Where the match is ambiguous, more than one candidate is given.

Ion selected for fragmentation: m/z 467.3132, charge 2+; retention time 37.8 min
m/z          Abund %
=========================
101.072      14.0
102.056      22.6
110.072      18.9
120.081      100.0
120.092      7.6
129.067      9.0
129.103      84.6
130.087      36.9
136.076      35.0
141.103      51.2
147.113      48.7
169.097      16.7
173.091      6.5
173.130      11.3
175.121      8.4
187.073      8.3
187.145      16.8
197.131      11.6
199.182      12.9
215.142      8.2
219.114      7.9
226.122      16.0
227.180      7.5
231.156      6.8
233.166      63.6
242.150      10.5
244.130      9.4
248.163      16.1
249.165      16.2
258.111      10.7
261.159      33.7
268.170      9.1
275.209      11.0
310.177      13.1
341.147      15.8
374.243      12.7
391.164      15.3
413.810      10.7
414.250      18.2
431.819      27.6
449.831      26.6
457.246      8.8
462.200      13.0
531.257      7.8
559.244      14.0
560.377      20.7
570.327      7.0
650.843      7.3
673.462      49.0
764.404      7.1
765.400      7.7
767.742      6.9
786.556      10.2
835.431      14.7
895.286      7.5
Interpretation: FLLTALKK (95%)
Elemental formula: C46H80N10O10
Mass error: +6.4 ppm
From protein: Probable alcohol acetyltransferase (IMO32, P53219)
Location: 229-236
Taxon: Saccharomyces cerevisiae
Marked peaks: 147.113: y1, 275.209: y2, 560.377: y5, 673.462: y6, 786.556: y7, 261.159: b2, 374.243: b3, 129.103: y1-H2O, 130.087: y1-NH3, 233.166: a2, 120.081: Imm-F

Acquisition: The sample was sourced from Saccharomyces cerevisiae. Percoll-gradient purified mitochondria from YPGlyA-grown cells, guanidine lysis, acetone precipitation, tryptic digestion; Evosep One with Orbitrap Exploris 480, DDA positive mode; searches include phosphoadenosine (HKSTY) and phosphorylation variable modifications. The sample: material: mitochondria; genotype: wild type; method: Orbitrap Exploris 480, DDA positive mode. Protease: trypsin. Acquired with HCD fragmentation.